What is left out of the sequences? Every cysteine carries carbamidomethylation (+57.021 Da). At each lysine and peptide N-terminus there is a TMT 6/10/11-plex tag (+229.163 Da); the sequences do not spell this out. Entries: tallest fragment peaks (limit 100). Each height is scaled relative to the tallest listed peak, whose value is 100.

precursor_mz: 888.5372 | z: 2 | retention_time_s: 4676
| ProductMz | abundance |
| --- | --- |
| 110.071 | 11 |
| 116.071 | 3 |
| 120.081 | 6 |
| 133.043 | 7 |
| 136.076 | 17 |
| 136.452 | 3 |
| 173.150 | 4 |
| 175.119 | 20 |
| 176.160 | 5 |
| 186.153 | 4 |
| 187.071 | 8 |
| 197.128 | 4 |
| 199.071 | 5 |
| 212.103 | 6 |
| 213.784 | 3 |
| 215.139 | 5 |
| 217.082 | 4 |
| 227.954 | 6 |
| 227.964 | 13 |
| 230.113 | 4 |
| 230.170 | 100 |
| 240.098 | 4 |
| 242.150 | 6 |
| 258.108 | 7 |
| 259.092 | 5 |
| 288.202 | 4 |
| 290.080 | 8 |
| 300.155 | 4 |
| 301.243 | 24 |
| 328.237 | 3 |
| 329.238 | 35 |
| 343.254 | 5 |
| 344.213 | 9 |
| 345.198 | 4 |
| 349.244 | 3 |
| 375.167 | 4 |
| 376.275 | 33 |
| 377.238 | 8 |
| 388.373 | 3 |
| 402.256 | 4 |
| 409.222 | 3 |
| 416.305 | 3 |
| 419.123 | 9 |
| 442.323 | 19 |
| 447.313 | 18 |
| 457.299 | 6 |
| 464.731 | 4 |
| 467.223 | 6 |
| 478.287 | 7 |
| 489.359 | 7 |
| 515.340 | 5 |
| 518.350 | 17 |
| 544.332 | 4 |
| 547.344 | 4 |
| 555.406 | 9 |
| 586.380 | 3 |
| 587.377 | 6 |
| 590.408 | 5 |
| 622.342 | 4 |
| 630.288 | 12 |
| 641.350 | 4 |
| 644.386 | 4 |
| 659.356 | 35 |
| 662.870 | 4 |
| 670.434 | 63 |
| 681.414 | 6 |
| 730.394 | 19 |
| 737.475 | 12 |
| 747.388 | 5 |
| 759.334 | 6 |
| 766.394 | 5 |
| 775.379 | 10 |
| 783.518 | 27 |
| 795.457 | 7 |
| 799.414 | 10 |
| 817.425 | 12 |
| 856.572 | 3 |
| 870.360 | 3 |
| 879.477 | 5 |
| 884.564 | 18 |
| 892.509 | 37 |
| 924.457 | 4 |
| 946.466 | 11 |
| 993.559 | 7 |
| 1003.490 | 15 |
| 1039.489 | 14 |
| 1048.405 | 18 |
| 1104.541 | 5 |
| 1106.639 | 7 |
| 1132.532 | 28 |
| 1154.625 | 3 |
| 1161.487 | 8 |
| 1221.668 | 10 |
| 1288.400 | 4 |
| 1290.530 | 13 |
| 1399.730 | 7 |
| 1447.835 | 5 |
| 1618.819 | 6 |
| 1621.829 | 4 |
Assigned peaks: y1 +K 376.275, y2 +A 447.313, y3 +A 518.350, y4 +Y 681.414, y5 +N 795.457, y6 +P 892.509, y7 +T 993.559, y8 +L 1106.639, y9 +D 1221.668, y11 +IL 1447.835, b1 +V 329.238, b2 +I 442.323, b3 +L 555.406, b4 +D 670.434, b5 +L 783.518, b6 +T 884.564, a1 301.243, a6 856.572, int. PNY 375.167, immonium Y 136.076, cleaved tag 230.170
Likeliest peptide: VILDLTPNYAAK
P(correct): 99%
PTMs: only the fixed ones
Formula: C77[13C]8H140N16[15N]2O22
Calculated monoisotopic mass: 1775.0599 Da
Precursor error: -0.0 ppm
Explained intensity: 45%
Cleavages seen: 11 of 11
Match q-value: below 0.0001
Precursor neutral mass: 1775.060 Da

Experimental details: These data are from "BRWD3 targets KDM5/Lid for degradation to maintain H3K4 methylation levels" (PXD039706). The analysed material came from Drosophila melanogaster. The peptides result from digestion with trypsin. The instrument was Orbitrap Fusion, and the fragmentation method was HCD.